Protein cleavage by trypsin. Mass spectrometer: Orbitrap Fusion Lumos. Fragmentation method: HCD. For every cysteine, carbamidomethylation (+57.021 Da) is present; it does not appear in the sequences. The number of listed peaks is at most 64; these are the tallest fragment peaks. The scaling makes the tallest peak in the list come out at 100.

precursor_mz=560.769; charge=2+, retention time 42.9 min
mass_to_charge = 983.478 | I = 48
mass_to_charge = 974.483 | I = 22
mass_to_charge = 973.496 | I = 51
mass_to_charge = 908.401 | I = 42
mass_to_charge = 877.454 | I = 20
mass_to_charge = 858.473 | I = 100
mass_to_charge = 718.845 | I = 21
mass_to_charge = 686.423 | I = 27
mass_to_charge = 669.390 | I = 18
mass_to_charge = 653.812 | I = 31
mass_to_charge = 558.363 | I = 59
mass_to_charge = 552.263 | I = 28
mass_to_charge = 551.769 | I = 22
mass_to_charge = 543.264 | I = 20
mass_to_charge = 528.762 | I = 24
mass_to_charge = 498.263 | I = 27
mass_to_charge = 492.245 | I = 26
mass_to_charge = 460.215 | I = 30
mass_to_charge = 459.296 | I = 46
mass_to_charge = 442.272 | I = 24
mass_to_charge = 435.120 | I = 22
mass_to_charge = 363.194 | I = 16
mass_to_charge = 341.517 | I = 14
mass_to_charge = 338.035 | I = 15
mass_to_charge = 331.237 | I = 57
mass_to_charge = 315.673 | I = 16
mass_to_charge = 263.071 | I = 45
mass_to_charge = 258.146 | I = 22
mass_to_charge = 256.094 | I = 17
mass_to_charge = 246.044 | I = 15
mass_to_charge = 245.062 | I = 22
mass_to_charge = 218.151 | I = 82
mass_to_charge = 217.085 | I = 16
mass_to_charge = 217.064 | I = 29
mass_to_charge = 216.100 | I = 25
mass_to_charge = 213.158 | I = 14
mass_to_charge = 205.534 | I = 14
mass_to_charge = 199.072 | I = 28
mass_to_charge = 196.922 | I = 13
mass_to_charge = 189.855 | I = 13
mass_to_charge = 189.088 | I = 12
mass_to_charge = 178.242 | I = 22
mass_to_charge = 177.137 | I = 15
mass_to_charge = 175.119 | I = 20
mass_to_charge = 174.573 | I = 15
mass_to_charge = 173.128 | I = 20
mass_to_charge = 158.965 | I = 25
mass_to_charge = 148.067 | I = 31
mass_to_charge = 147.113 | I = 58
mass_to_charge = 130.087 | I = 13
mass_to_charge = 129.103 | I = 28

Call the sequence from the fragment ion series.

With a charge of 2+, the precursor at m/z 560.769 amounts to 1119.523 Da as a neutral molecule.

The y ladder begins at 19.018 (water plus a proton) and is read from the C-terminus:
y1 147.113: +128.095 = K
y2 218.151: +71.038 = A
y3 331.237: +113.086 = L/I
y4 459.296: +128.059 = Q
y5 558.363: +99.067 = V
y6 686.423: +128.060 = Q
y8 858.473: +172.050 = a gap that may be D + G (this step gives no order)
y9 973.496: +115.023 = D
The whole peptide (MH+) lies 147.03 above the last y ion, matching M(+15.99)

The b series goes from the N-terminus, and its starting value is a proton (1.007):
b2 263.071: +262.064 = a gap that may be D + M(+15.99), or M + M (this step gives no order)
b4 435.120: +172.049 = a gap that may be D + G (this step gives no order)

What the steps support is M(ox)D<172.049>QVQLAK; they leave the rest open. L stands for leucine or isoleucine, which have the same mass.

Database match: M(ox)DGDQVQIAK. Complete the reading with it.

172.049 Da is GD, whose residues add up to 172.048.
The peptide's calculated mass is 1119.523 Da.

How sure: 0.99
Marked peaks:
m/z 858.473: y8
m/z 218.151: y2
m/z 558.363: y5
m/z 147.113: y1
m/z 331.237: y3
m/z 973.496: y9
m/z 459.296: y4
m/z 263.071: b2
m/z 129.103: y1-H2O
m/z 552.263: parent-NH3 2+
m/z 199.072: b2-CH4SO
m/z 686.423: y6
m/z 442.272: y4-NH3
m/z 551.769: parent-H2O 2+
m/z 435.120: b4
m/z 245.062: b2-H2O
m/z 256.094: b3-CH4SO
m/z 130.087: y1-NH3